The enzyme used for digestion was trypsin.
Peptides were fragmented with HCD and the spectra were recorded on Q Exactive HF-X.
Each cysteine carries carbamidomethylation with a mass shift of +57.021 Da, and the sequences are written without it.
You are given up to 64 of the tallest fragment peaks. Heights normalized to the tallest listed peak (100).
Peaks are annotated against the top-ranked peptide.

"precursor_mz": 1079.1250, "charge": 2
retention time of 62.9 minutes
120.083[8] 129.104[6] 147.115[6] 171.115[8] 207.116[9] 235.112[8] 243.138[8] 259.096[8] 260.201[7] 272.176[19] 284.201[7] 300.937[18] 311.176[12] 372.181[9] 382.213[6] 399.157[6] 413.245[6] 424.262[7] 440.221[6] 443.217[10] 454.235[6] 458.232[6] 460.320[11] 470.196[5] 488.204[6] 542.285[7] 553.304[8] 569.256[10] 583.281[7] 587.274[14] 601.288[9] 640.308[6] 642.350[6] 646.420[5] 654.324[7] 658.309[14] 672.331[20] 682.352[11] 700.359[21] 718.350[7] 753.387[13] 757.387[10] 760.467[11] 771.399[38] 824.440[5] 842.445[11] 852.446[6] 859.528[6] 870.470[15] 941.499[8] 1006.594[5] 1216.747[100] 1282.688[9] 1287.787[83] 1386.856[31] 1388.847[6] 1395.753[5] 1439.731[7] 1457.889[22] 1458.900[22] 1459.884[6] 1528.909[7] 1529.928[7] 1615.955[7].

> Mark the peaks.
147.115 y1+ +K, 260.201 y2+ +L, 460.320 y4+ +TV, 646.420 y6+ +SV, 760.467 y7+ +N, 859.528 y8+ +V, 1216.747 y11+ +PLF, 1287.787 y12+ +A, 1386.856 y13+ +V, 1457.889 y14+ +A, 1615.955 y16+ +SA, 171.115 b2+ +VA, 284.201 b3+ +I, 413.245 b4+ +E, 542.285 b5+ +E, 700.359 b7+ +SA, 771.399 b8+ +A, 870.470 b9+ +V, 941.499 b10+ +A, 129.104 y1-H2O+, 682.352 b7-H2O+, 753.387 b8-H2O+, 243.138 internal-IE, 259.096 internal-EE, 372.181 internal-IEE, 443.217 internal-AIEE, 120.083 immonium F, 1458.900 y14+ 13C

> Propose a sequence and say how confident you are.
{"VAIEESAAVAPLFVNSVTVLK": "firm"}